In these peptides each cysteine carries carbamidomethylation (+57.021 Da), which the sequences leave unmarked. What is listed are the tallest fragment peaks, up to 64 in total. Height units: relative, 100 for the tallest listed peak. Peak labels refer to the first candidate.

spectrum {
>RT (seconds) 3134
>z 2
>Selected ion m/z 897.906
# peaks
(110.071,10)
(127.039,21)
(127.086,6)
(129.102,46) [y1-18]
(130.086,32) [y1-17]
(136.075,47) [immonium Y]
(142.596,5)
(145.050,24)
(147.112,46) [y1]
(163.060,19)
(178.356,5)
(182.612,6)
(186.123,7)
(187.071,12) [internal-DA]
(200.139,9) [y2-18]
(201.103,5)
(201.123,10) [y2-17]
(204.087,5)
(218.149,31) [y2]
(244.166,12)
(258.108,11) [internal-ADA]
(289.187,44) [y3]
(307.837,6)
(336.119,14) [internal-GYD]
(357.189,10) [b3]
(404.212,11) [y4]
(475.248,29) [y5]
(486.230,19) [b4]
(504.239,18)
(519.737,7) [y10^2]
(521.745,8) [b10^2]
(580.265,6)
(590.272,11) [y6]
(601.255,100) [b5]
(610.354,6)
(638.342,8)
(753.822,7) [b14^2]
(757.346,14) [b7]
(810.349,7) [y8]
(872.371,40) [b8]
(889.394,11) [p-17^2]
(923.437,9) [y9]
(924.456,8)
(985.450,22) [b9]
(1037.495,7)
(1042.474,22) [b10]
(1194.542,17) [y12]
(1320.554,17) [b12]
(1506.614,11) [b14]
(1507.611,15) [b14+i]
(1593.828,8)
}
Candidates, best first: {"RAEEN[Deamidated]GVDLGYDADAAK": 0.99}
Molecular formula: C74H115N21O31 | Share of listed intensity explained: 78% | Backbone bonds with an ion: 13 of 16 | Neutral mass: 1793.797 Da

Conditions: Proteins were subjected to digestion with trypsin. Fragmentation by HCD; spectra measured on Q Exactive.